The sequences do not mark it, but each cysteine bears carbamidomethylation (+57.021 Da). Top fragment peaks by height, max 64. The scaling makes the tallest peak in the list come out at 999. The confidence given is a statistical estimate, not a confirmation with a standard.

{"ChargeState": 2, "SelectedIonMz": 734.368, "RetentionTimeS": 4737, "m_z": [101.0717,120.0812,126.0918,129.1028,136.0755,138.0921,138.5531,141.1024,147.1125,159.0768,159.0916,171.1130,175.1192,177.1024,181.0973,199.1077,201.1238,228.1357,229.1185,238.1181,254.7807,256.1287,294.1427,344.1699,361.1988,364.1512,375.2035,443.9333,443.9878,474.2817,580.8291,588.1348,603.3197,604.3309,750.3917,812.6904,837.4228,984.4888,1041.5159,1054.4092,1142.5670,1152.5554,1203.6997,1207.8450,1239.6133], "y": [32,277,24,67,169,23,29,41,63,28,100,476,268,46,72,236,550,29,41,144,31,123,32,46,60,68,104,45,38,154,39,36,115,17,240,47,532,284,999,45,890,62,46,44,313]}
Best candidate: DLPTGFSFELWR
Chance of being right: 99%
Theoretical neutral mass: 1466.7194 Da
Cleavages seen: 10 of 11
Peak identities: y8 at 1041.52, y9 at 1142.57, a2 at 201.12, y6 at 837.42, int(PT-CO) at 171.11, y10 at 1239.61, y7 at 984.49, F immonium at 120.08, y1 at 175.12, y5 at 750.39, int(PT) at 199.11, y3 at 474.28, int(PTG-H2O) at 238.12, int(PTG) at 256.13, y4 at 603.32, W immonium at 159.09, int(PT-H2O) at 181.10, int(SFE) at 364.15, y2 at 361.20, y2-NH3 at 344.17, b2 at 229.12, int(TG) at 159.08

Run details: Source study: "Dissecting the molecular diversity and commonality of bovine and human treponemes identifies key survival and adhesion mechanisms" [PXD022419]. Sample conditions: material: cell pellet. enzyme=trypsin. Instrument: Q Exactive.